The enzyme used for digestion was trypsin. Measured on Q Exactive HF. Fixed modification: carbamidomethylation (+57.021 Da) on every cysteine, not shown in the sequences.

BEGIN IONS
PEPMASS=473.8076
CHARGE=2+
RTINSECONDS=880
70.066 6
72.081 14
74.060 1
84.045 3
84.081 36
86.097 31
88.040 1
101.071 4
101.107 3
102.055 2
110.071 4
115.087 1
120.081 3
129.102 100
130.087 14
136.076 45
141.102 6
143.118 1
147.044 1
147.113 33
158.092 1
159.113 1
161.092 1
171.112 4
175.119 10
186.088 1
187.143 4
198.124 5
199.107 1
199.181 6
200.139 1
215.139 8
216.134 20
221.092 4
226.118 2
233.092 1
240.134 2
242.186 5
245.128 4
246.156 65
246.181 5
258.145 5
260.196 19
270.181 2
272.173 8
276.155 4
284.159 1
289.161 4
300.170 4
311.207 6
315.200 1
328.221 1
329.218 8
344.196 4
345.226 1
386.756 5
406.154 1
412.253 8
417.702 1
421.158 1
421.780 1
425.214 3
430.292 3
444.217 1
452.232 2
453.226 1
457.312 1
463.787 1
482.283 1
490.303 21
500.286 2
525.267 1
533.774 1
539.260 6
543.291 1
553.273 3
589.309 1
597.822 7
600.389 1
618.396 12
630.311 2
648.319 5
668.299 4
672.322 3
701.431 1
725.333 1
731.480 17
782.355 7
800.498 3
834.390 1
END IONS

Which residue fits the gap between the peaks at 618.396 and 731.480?
For a gap of 113.084, the match is leucine or isoleucine (L/I), with residue mass 113.084.

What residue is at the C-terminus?
Lysine (K).

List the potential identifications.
{"SKIKPFVK": "very strong, 99%"}

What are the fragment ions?
147.11: y1
246.18: y2
490.30: y4
618.40: y5
731.48: y6
430.29: y7^2
216.13: b2
329.22: b3
457.31: b4
701.43: b6
800.50: b7
129.10: y1-18
130.09: y1-17
421.78: y7-17^2
198.12: b2-18
199.11: b2-17
311.21: b3-18
344.20: int PFV
70.07: immonium P
72.08: immonium V
84.08: immonium K-17
86.10: immonium L/I
101.11: immonium K
120.08: immonium F

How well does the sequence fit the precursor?
Against the calculated m/z of 473.8078, the error is -0.5 ppm.

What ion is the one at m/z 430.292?
m/z 430.292, ion y7^2, the last 7 residues (KIKPFVK), charge 2+.

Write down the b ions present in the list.
b2, b3, b4, b6 and b7.